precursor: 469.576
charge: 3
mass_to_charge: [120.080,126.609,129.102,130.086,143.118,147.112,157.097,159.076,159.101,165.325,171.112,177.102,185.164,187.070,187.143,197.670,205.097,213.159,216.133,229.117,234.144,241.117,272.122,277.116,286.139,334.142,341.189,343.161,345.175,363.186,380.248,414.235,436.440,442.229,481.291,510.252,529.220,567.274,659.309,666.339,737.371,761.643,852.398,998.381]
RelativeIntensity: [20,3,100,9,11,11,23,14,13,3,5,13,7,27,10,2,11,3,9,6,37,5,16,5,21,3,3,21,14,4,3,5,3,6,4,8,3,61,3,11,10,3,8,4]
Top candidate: GVDAVIDAVGFESK [99%]
Formula: C62H99N15O22
Theoretical neutral mass: 1405.7089 Da
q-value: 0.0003
Observed mass: 1405.706 Da
Explained peaks: Imm-F at 120.080; a2 at 129.102; y1-NH3 at 130.086; int(AV-CO) at 143.118; y1 at 147.112; b2 at 157.097; int(DA-CO) at 159.076; int(AV) at 171.112; int(GF-CO) at 177.102; int(VI-CO) at 185.164; int(DA) at 187.070; int(GF) at 205.097; int(VI) at 213.159; y2-H2O at 216.133; int(ID) at 229.117; y2 at 234.144; b3 at 272.122; int(FE) at 277.116; int(VDA) at 286.139; b4 at 343.161; y3-H2O at 345.175; y3 at 363.186; a5 at 414.235; b5 at 442.229; y4 at 510.252; y5 at 567.274; y6 at 666.339; y7 at 737.371; y8 at 852.398

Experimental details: Protease used: trypsin. Run on Q Exactive. The peak lists were processed by MaxQuant, which moves fragments of known charge to their 1+ m/z.